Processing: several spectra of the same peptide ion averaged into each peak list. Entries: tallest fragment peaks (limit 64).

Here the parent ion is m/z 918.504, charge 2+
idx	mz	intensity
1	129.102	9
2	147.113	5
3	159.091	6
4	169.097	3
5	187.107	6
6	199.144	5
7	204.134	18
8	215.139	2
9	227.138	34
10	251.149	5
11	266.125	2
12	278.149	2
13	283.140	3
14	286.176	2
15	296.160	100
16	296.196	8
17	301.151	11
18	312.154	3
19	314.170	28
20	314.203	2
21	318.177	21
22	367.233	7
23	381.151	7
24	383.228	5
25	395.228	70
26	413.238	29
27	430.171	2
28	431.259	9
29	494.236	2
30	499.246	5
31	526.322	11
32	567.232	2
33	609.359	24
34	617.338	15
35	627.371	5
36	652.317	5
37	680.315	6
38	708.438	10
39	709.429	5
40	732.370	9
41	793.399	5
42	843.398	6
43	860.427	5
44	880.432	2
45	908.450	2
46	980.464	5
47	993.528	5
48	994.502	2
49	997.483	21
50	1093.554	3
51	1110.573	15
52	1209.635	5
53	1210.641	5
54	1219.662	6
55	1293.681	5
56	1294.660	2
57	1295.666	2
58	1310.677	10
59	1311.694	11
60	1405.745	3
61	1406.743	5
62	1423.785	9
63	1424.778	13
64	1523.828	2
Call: V[+27.9949]VSVLTVLHQDWLNGK (confidence 0.99)
PTMs: formylation on V1
Intensity explained: 84%
Bonds covered: 14 of 15
Peak assignments:
129.102: y1-H2O
147.113: y1
159.091: Imm-W
187.107: y2-NH3
199.144: a2
204.134: y2
215.139: LT internal
227.138: b2
251.149: LH internal
266.125: HQ internal
286.176: a3
296.160: b3-H2O
296.196: VLT-H2O internal
301.151: y3-NH3
314.170: b3
314.203: VLT internal
318.177: y3
381.151: HQD internal
395.228: b4-H2O
413.238: b4
430.171: QDW internal
431.259: y4
494.236: LHQD internal
499.246: y8++
526.322: b5
567.232: HQDW internal
609.359: b6-H2O
617.338: y5
627.371: b6
732.370: y6
843.398: y7-NH3
860.427: y7
980.464: y8-NH3
997.483: y8
1110.573: y9
1209.635: y10
1210.641: y10 M+1
1219.662: b11
1310.677: y11
1311.694: y11 M+1
1405.745: b12
1406.743: y12-NH3

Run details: The method of fragmentation was HCD.